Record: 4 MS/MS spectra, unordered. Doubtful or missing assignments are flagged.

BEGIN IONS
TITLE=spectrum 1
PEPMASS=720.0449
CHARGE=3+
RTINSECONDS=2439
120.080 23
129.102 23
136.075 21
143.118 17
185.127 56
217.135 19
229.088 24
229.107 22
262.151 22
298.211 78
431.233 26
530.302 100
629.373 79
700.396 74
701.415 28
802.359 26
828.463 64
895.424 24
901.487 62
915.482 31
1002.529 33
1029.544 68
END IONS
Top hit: LMEEEGILAGISSGAAVVAANR
Confidence in the match: 0.90
Close rivals: none
Modifications: none; Explained intensity: 64%; Source protein: Cysteine synthase (VC_0968, Q9KTD4); Observed mass: 2157.113 Da
Assigned peaks: y4 431.233, y5 530.302, y6 629.373, y7 700.396, y9 828.463, y10 915.482, y11 1002.529, b7 802.359, a2 217.135, internal LA 185.127, internal ILA 298.211

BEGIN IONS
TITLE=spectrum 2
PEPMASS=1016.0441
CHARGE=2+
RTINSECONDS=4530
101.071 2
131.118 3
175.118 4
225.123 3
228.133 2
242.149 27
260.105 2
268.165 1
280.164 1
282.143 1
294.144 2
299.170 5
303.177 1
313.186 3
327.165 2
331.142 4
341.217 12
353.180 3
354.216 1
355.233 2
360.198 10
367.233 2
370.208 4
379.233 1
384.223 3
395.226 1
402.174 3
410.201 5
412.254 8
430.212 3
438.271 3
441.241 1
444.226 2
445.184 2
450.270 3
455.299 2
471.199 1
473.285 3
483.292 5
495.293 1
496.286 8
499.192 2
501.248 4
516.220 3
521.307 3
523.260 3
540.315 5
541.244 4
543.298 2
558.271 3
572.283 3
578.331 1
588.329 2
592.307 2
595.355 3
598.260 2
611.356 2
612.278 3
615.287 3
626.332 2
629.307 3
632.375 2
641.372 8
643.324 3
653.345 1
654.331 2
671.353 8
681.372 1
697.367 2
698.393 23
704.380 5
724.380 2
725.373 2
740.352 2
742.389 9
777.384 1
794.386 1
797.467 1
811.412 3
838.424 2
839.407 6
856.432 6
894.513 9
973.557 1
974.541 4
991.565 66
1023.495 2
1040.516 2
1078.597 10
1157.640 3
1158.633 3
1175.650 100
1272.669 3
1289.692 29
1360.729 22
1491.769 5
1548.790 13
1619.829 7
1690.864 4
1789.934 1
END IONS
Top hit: LQVAAGMANPSPPVGPALGQR
Confidence in the match: 0.99
Close rivals: none
Modifications: none; Explained intensity: 79%; Source protein: Large ribosomal subunit protein uL11 (rplK, Q9KV34); Observed mass: 2030.074 Da
Assigned peaks: y1 175.118, y2 303.177, y3 360.198, y4 473.285, y6 641.372, y7 698.393, y8 797.467, y9 894.513, y10 991.565, y10++ 496.286, y11 1078.597, y12 1175.650, y12++ 588.329, y13 1289.692, y14 1360.729, y15 1491.769, y16 1548.790, y17 1619.829, y18 1690.864, y19 1789.934, b2 242.149, b3 341.217, b4 412.254, b5 483.292, b6 540.315, b7 671.353, b8 742.389, b9 856.432, b11 1040.516, y7-NH3 681.372, y10-NH3 974.541, y12-H2O 1157.640, y12-NH3 1158.633, y13-NH3 1272.669, b2-NH3 225.123, b4-NH3 395.226, b7-H2O 653.345, b7-NH3 654.331, b8-H2O 724.380, b9-H2O 838.424, b9-NH3 839.407, b11-NH3 1023.495, a5 455.299, internal QV 228.133, internal AGM 260.105, internal PSP 282.143, internal QVA 299.170, internal AAGM 331.142, internal QVAA 370.208, imm(Q) 101.071

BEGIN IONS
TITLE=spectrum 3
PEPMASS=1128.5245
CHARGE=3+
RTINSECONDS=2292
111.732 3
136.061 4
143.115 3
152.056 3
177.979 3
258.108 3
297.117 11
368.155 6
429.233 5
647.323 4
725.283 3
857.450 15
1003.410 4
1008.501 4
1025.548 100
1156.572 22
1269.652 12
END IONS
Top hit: EQGAGDQGIM[+15.9949]FGYATNETEVLMPAPITYAHR
Confidence in the match: 0.60
Close rivals: something unlisted (confidence 0.40)
Observed mass: 3382.552 Da
Assigned peaks: y5 647.323, y7 857.450, y7++ 429.233, y9 1025.548, b2 258.108, b10 1003.410, b3-H2O 297.117, b4-H2O 368.155, b8-H2O 725.283

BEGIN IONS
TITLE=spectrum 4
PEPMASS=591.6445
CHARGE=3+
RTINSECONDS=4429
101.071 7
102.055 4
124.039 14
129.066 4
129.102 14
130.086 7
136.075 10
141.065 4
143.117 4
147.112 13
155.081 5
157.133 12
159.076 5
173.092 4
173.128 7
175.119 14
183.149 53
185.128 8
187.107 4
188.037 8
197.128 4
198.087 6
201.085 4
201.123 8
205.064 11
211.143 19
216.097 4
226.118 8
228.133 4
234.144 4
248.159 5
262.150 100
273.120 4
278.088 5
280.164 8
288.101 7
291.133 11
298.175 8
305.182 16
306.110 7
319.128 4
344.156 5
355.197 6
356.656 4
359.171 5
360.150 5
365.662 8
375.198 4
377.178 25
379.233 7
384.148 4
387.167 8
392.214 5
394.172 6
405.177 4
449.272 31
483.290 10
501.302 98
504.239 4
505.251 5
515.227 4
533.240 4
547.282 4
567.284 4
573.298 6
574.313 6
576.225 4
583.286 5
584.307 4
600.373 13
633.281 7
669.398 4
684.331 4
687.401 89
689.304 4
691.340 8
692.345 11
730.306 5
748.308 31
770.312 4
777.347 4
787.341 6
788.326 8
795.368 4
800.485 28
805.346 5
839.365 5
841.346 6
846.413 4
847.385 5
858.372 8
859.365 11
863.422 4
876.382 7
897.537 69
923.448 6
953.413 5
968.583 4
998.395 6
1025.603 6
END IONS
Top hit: GM[+15.9949]TVQNTGAPISVPVGTK
Confidence in the match: 0.99
Close rivals: none
Modifications: oxidation on M2; Explained intensity: 61%; Source protein: ATP synthase subunit beta (atpD, Q9KNH5); Observed mass: 1771.912 Da
Assigned peaks: y1 147.112, y2 248.159, y3 305.182, y5 501.302, y6 600.373, y7 687.401, y8 800.485, y9 897.537, y9++ 449.272, y10 968.583, y11 1025.603, b2 205.064, b3 306.110, b4 405.177, b5 533.240, b8 805.346, b9 876.382, y1-H2O 129.102, y1-NH3 130.086, y5-H2O 483.290, y7-H2O 669.398, b2-CH4SO 141.065, b3-H2O 288.101, b4-H2O 387.167, b5-H2O 515.227, b6-CH4SO 583.286, b7-CH4SO 684.331, b8-H2O 787.341, b8-NH3 788.326, b9-H2O 858.372, b9-NH3 859.365, internal GA 129.066, internal TG 159.076, internal TV-CO 173.128, internal PI-CO 183.149, internal SV 187.107, internal VP 197.128, internal NT-H2O 198.087, internal TV 201.123, internal PI 211.143, internal NT 216.097, internal GAP 226.118, internal VQ 228.133, internal NTG 273.120, internal PIS-H2O 280.164, internal PIS 298.175, internal QNT 344.156, internal PVGT 355.197, imm(Q) 101.071

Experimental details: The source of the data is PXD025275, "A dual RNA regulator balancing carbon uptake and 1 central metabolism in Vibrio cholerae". This sample is of Vibrio cholerae O1 biovar El Tor str. N16961 origin. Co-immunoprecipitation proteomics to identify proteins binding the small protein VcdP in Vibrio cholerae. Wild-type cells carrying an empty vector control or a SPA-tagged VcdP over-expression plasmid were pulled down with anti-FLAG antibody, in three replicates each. Experimental condition: material: cell lysate immunoprecipitate; genotype: wild type with SPA-tagged vcdP over-expression plasmid; treatment: anti-FLAG pull-down; medium: LB; time: mid-log phase. Proteins were digested with trypsin. Instrument used: Q Exactive Plus. Fragmentation used: HCD.